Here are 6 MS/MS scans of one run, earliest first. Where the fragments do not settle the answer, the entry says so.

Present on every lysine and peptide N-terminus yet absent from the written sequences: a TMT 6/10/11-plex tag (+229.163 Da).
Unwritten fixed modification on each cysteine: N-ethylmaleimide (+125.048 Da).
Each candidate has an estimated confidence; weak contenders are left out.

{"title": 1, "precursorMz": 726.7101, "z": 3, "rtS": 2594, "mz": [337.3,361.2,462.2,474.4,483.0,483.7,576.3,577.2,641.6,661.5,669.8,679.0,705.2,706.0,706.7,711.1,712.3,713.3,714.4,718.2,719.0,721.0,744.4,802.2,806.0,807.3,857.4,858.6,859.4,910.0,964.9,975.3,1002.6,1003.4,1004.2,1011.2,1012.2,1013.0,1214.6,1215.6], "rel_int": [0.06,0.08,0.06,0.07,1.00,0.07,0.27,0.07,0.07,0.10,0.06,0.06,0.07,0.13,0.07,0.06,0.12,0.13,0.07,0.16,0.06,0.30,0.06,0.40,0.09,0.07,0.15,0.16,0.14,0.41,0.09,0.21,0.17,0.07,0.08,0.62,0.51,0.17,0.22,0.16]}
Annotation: none
Possible peptides: none found

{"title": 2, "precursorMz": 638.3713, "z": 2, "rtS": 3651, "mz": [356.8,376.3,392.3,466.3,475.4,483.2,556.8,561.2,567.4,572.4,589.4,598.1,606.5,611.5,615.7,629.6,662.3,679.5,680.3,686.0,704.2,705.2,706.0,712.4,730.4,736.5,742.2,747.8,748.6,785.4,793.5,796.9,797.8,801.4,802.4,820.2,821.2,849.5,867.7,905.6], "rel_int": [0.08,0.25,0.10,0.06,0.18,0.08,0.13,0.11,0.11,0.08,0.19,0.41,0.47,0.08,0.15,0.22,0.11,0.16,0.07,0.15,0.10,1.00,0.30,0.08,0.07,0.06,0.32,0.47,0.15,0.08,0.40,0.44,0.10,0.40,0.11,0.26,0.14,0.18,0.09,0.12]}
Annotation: 376.3 is y1 | 475.4 is y2 | 589.4 is y3 | 704.2 is y4 | 466.3 is y7++ | 572.4 is b4 | 801.4 is b6 | 629.6 is prec-H2O++ | 802.4 is b6 iso1
Possible peptides:
1. DIGGDNVK (0.55)
2. DIDNNVK (0.10)
3. none of these (0.35)
The evidence is split between these peptides.

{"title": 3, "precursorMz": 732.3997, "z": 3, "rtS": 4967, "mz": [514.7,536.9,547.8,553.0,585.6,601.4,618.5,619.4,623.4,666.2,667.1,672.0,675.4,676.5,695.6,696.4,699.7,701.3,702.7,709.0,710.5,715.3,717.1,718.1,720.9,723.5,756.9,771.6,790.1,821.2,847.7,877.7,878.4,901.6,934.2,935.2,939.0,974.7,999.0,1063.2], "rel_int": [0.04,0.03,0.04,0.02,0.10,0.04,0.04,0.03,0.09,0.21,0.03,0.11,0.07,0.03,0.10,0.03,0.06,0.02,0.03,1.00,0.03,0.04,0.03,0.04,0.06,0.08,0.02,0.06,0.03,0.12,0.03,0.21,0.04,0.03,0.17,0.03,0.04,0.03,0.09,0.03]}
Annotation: none
Possible peptides: none found

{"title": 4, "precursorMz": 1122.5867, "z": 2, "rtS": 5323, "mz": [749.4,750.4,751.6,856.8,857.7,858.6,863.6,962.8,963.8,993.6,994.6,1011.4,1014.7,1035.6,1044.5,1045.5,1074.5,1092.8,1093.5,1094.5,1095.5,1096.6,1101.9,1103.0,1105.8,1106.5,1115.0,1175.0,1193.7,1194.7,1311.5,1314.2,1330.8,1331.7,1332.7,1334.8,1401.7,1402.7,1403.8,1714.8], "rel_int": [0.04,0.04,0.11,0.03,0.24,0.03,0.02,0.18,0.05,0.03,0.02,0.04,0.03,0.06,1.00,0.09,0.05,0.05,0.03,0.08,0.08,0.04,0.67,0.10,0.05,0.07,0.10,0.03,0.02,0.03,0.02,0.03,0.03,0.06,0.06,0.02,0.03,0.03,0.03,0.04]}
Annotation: none
Possible peptides: unknown

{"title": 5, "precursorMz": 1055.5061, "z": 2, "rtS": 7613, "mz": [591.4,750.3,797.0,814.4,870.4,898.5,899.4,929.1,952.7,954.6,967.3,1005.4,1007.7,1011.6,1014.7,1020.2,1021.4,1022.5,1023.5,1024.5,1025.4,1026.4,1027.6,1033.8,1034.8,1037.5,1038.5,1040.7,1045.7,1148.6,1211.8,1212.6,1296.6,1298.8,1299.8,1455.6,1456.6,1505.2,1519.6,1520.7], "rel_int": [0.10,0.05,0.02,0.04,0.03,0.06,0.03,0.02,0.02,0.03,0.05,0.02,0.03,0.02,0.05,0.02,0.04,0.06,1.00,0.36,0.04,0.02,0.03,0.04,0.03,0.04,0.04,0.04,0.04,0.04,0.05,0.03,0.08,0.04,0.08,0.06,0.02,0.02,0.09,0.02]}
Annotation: 814.4 is y6 | 1519.6 is y12 | 591.4 is b3 | 898.5 is b6 | 1296.6 is b9 | 870.4 is a6 | 899.4 is b6 iso1 | 1520.7 is y12 iso1
Possible peptides:
1. VFDSGYPWDM[+15.9949]IFMTR (0.25)
2. VFDSGYPWDMIFM[+15.9949]TR (0.20)
3. none of these (0.55)
Same sequence; the site is what is uncertain.

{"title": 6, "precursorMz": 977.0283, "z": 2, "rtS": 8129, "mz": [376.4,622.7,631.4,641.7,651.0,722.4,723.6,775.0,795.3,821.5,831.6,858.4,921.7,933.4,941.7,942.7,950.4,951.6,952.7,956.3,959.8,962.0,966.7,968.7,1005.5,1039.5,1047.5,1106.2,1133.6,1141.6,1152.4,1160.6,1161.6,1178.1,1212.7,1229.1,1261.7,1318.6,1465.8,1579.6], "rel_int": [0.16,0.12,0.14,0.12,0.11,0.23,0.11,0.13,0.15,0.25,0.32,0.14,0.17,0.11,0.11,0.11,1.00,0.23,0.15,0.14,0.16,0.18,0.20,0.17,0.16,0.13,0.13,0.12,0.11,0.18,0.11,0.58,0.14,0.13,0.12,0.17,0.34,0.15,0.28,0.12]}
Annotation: none
Possible peptides: no confident match

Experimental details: In terms of species, the sample is from Mus musculus. Digestion of the proteins employed trypsin. The measurements used LTQ Orbitrap Velos as the mass spectrometer and CID for fragmentation. Fragment masses are of low resolution, good to about 0.5 m/z.